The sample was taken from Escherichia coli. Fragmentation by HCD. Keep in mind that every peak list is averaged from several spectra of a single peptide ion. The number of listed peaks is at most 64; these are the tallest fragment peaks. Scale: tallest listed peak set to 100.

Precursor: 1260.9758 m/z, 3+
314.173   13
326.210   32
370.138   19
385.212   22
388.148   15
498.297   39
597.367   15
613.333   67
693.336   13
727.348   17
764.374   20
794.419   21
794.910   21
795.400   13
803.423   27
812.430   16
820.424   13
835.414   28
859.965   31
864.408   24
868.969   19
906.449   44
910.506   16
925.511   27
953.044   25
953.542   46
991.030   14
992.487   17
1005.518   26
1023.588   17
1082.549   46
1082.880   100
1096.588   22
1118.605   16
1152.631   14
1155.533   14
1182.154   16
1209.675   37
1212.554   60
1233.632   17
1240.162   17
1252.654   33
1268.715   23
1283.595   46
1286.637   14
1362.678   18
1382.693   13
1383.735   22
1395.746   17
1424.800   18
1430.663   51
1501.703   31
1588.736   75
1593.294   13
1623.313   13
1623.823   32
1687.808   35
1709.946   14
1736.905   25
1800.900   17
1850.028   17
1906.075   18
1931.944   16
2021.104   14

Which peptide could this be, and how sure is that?
VVDALVTNFHLPESTLIMLVSAFAGYQHTMNAYK
Confidence: 99%

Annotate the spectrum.
727.348 y6, 864.408 y7, 1155.533 y9, 1212.554 y10, 1283.595 y11, 1430.663 y12, 1501.703 y13, 1588.736 y14, 1687.808 y15, 1800.900 y16, 1931.944 y17, 1286.637 y23²⁺, 314.173 b3, 385.212 b4, 498.297 b5, 597.367 b6, 1096.588 b10, 1209.675 b11, 868.969 b16²⁺, 1850.028 b17, 925.511 b17²⁺, 991.030 b18²⁺, 803.423 b15-H2O²⁺, 859.965 b16-H2O²⁺

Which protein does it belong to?
S-adenosylmethionine:tRNA ribosyltransferase-isomerase (queA, P0A7F9), residues 292 to 325.

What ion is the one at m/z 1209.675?
m/z 1209.675 is labelled b11, which refers to the first 11 residues (VVDALVTNFHL), charge 1+.

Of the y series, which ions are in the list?
y6, y7, y9, y10, y11, y12, y13, y14, y15, y16, y17 and y23.

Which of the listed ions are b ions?
b3, b4, b5, b6, b10, b11, b16, b17 and b18.